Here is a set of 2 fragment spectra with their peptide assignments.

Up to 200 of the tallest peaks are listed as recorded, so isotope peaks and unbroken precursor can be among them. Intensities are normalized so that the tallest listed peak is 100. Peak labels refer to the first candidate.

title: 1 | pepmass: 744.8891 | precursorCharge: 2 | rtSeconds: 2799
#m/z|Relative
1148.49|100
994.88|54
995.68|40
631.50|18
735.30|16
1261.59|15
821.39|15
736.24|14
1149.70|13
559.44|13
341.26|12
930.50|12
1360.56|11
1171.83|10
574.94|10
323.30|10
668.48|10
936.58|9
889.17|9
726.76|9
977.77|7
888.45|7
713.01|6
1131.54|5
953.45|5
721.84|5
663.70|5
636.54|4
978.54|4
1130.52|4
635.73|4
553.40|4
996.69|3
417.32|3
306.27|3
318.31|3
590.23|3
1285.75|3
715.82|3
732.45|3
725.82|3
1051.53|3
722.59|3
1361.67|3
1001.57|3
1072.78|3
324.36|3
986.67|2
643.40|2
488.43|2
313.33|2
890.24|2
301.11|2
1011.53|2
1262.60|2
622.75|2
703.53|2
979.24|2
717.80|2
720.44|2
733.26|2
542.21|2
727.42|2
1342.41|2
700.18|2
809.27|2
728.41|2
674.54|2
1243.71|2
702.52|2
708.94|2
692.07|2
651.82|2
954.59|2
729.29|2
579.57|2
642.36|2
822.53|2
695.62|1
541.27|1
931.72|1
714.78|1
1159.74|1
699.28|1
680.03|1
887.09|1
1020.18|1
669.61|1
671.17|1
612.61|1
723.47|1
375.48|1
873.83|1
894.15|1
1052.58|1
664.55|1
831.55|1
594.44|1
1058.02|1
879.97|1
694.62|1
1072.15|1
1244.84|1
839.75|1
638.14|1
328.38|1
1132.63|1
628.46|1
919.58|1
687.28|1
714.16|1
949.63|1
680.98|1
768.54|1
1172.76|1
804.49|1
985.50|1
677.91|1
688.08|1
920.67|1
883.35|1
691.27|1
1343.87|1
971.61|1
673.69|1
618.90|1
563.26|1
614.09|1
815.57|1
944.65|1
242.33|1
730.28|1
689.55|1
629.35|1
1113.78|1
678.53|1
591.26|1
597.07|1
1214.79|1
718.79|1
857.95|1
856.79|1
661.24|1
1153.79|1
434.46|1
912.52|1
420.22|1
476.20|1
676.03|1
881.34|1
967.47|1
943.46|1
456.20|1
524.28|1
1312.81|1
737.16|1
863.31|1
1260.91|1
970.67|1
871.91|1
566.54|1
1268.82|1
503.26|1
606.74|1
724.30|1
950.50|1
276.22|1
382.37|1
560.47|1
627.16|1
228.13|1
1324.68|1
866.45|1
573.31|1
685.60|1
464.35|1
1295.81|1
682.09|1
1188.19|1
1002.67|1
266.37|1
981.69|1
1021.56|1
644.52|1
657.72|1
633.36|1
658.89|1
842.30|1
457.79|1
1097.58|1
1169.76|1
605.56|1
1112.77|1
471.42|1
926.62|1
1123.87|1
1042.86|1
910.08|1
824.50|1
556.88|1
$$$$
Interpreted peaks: 301.11: y3-NH3, 313.33: a3, 318.31: y3, 323.30: b3-H2O, 341.26: b3, 417.32: y4, 488.43: y5, 553.40: b5, 559.44: y6, 560.47: y6 isotope, 574.94: y11^2, 631.50: y12^2, 668.48: b6, 669.61: b6 isotope, 821.39: y8, 822.53: y8 isotope, 930.50: b8, 936.58: y9, 1001.57: b9, 1002.67: b9 isotope, 1051.53: y10, 1052.58: y10 isotope, 1130.52: y11-H2O, 1131.54: y11-NH3, 1132.63: y11-NH3 isotope, 1148.49: y11, 1171.83: b11, 1172.76: b11 isotope, 1261.59: y12, 1262.60: y12 isotope, 1285.75: b12, 1360.56: y13, 1361.67: y13 isotope
Likeliest peptide: KVIPDDFDAAVNGK
Assignment confidence: high
Order not fixed by the main ion series: F7-D8, G13-K14

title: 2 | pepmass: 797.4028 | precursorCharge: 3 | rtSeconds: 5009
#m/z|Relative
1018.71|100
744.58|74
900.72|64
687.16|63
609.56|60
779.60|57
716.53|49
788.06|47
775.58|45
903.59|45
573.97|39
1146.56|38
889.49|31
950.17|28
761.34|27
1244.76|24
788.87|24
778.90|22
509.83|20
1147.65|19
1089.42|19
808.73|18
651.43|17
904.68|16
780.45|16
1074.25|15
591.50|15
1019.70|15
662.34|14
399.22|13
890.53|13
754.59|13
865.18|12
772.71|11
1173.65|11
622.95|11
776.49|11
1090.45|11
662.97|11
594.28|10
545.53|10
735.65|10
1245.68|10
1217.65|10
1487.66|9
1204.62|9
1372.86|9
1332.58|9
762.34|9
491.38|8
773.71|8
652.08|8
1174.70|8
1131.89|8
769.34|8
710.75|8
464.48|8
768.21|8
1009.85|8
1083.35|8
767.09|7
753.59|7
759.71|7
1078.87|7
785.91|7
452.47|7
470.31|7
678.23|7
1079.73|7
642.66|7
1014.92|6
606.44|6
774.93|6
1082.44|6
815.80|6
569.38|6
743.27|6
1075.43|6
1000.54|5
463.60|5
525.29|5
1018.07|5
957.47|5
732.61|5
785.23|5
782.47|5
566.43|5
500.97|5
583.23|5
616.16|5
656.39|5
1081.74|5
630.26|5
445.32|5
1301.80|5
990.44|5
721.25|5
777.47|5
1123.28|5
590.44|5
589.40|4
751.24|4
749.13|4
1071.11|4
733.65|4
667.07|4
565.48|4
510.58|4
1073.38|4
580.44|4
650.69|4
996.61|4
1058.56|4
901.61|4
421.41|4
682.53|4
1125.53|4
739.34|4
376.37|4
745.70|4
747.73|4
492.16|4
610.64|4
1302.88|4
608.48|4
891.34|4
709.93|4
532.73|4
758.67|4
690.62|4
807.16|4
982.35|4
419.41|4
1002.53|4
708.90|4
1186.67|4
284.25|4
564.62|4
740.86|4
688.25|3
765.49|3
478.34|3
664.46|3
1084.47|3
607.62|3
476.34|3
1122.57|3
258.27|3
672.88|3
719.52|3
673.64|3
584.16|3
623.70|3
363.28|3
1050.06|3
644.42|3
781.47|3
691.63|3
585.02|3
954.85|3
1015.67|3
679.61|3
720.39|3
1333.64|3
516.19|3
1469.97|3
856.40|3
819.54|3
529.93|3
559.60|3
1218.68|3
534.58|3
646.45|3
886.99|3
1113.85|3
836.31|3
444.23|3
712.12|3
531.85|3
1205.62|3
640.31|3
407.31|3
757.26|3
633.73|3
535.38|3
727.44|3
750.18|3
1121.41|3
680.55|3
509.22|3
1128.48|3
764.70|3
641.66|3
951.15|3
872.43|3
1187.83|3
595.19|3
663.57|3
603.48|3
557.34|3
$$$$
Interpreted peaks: 363.28: y3, 509.83: y8^2, 545.53: y9^2, 651.43: b11^2, 687.16: b12^2, 719.52: b6, 735.65: b13^2, 744.58: y12^2, 761.34: y6, 762.34: y6 isotope, 903.59: b8, 904.68: b8 isotope, 1018.71: y17^2, 1089.42: y9, 1090.45: y9 isotope, 1186.67: b10, 1187.83: b10 isotope, 1204.62: y10, 1205.62: y10 isotope, 1301.80: b11, 1302.88: b11 isotope, 1372.86: b12, 1487.66: y12
Likeliest peptide: KIIQHVALPWDAPC[Carbamidomethyl]PWDESK
Assignment confidence: high
Order not fixed by the main ion series: K1-I3, Q4-V6, A7-L8, P9-W10, P15-D17, E18-K20

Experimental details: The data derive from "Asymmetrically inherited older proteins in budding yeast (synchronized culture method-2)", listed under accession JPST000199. Source organism: Saccharomyces cerevisiae. Protein digestion was performed with trypsin. The measurements were made on LTQ Orbitrap. Expect fragment mass errors of up to 0.5 m/z.